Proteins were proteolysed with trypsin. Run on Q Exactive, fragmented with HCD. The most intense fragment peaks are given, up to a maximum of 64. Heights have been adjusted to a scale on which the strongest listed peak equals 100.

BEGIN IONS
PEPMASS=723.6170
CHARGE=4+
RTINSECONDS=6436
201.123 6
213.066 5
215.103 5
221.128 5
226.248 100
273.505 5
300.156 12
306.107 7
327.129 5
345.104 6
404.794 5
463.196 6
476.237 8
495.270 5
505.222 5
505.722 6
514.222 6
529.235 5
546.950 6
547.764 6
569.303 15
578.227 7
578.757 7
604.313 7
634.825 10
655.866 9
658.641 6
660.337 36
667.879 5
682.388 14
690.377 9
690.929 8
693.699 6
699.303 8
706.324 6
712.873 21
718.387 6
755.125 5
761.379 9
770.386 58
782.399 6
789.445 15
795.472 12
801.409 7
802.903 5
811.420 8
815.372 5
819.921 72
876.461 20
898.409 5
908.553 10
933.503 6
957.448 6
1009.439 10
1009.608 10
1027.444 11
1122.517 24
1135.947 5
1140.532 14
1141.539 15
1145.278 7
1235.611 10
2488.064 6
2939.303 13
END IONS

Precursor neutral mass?
2890.439 Da, calculated as (m/z − 1.00728) × 4.

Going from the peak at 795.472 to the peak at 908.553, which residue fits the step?
The gap comes to 113.081. The residue that fits is leucine or isoleucine (L/I), residue mass 113.084.

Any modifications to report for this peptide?
Yes, report oxidation to kynurenine on W4.

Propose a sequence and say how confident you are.
ALDW[Trp->Kynurenin]GPGGGPDLIVDDGGDATLLIHEGVK
How sure: highly likely

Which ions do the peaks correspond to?
569.303: y5; 682.388: y6; 795.472: y7; 908.553: y8; 1009.608: y9; 712.873: y14(2+); 770.386: y15(2+); 819.921: y16(2+); 546.950: y16(3+); 876.461: y17(2+); 782.399: y24(3+); 801.409: y25(3+); 300.156: b3; 815.372: b9; 1027.444: b11; 1140.532: b12; 761.379: y15-H2O(2+); 529.235: b5-H2O; 1009.439: b11-H2O; 1122.517: b12-H2O; 1235.611: b13-H2O; 215.103: internal-VD; 306.107: internal-DW[Trp->Kynurenin]; 327.129: internal-GGPD; 345.104: internal-DDGG; 1141.539: b12+i

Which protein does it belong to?
Adenosylhomocysteinase 1 (SAHH1, O23255), residues 124 to 152; the same sequence is also encoded elsewhere (other genes: 4).